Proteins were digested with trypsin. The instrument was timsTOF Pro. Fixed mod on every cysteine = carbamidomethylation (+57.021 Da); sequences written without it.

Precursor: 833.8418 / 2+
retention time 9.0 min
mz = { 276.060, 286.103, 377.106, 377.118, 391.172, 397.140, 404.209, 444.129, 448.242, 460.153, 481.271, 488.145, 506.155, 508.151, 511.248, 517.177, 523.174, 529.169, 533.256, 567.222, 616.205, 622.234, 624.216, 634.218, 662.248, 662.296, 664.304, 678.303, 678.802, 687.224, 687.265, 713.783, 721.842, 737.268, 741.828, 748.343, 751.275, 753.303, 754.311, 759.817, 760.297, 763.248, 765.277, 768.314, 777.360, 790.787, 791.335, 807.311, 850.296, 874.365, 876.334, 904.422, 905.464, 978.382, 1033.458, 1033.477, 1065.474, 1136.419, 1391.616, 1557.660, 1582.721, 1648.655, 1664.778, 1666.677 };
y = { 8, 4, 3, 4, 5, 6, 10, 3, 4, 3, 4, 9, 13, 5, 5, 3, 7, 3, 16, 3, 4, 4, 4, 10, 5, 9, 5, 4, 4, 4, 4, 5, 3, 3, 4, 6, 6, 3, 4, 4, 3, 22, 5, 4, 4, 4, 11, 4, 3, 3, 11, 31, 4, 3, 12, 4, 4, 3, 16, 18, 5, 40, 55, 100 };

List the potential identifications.
DCTEQEIEEEQEK
Confidence in the match: confident

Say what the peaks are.
404.209 y3 | 533.256 y4 | 662.296 y5 | 791.335 y6 | 904.422 y7 | 1033.477 y8 | 1391.616 y11 | 276.060 b2 | 377.118 b3 | 506.155 b4 | 634.218 b5 | 763.248 b6 | 876.334 b7 | 488.145 b4-H2O | 616.205 b5-H2O | 1666.677 precursor

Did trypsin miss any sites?
No.

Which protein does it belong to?
U3 small nucleolar RNA-associated protein 13 (UTP13, Q05946), residues 646 to 658.

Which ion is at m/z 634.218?
m/z 634.218 represents b5, namely the first 5 residues (DCTEQ), charge 1+.

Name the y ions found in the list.
y3, y4, y5, y6, y7, y8 and y11.